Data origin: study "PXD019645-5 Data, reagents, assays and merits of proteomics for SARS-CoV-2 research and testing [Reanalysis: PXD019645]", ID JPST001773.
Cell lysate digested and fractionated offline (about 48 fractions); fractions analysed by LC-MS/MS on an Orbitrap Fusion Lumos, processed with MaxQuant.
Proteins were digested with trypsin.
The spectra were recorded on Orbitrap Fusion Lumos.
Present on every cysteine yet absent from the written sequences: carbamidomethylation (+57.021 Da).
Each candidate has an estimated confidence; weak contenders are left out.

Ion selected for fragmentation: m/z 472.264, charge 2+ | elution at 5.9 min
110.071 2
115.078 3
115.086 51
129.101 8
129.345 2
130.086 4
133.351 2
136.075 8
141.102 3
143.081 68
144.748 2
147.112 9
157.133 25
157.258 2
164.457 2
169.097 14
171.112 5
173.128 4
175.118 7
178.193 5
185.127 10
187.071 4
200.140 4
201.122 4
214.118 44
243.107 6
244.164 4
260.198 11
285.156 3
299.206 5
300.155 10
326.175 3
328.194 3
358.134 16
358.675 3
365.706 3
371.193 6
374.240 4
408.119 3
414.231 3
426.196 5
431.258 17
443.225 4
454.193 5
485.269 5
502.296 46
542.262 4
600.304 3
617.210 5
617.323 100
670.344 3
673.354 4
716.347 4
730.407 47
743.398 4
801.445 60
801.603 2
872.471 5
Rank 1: AAALDAGNIK - 99%
Molecular formula: C40H70N12O14; Calculated monoisotopic mass: 942.5134 Da; Matched intensity: 81%; Measured neutral mass: 942.513 Da; Residues whose order the peaks leave open: none
Annotated peaks: 617.323 [y6], 143.081 [b2], 801.445 [y8], 115.086 [a2], 730.407 [y7], 502.296 [y5], 214.118 [b3], 157.133 [internal-AL-CO], 431.258 [y4], 358.134 [internal-DAGN], 260.198 [y2], 185.127 [internal-AL], 300.155 [internal-ALD], 147.112 [y1], 129.101 [y1-H2O], 243.107 [internal-AGN], 371.193 [internal-AALD], 872.471 [y9], 485.269 [y5-NH3], 130.086 [y1-NH3], 187.071 [internal-DA], 374.240 [y3], 414.231 [y4-NH3], 285.156 [internal-GNI], 600.304 [y6-NH3], 365.706 [y7^2]